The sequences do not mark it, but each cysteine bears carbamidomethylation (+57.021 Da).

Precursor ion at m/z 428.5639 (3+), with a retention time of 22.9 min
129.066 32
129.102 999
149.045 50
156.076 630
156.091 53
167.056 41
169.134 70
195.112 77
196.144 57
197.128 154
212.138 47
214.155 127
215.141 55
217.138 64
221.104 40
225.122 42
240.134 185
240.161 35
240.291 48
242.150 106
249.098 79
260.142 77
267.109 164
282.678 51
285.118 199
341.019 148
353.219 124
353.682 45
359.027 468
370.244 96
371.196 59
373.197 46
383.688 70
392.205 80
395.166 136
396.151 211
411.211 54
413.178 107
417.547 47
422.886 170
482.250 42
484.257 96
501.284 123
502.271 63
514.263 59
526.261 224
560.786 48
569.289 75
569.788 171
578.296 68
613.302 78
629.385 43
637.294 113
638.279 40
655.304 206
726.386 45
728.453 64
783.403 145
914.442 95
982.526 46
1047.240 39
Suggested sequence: KQIMKEIQEH
Confidence: confident
Modified residues: none
Chemical formula: C55H94N16O17S
Calculated monoisotopic mass: 1282.6704 Da
Intensity explained: 57%
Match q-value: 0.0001
Peak labels:
156.076: y1
214.155: QI-CO internal
240.134: b2-NH3
242.150: QI internal
260.142: MK internal
267.109: y2-H2O
285.118: y2
353.219: b3-NH3
370.244: b3
371.196: b6-NH3 2+
383.688: y6-NH3 2+
392.205: y6 2+
395.166: y3-H2O
396.151: y3-NH3
413.178: y3
422.886: precursor-NH3 3+
484.257: b4-NH3
501.284: b4
502.271: IMKE internal
514.263: y8 2+
526.261: y4
569.289: y9-H2O 2+
569.788: y9-NH3 2+
578.296: y9 2+
629.385: b5
637.294: y5-H2O
638.279: y5-NH3
655.304: y5
783.403: y6
914.442: y7
982.526: b8-NH3

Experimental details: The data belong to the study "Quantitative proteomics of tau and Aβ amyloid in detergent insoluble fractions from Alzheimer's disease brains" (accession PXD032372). The analysed material came from Homo sapiens. The sample: material: frontal cortex; clinical group: Alzheimer's disease. Digestion of the proteins employed Lys-N. MS/MS on Orbitrap Eclipse, fragmentation by HCD.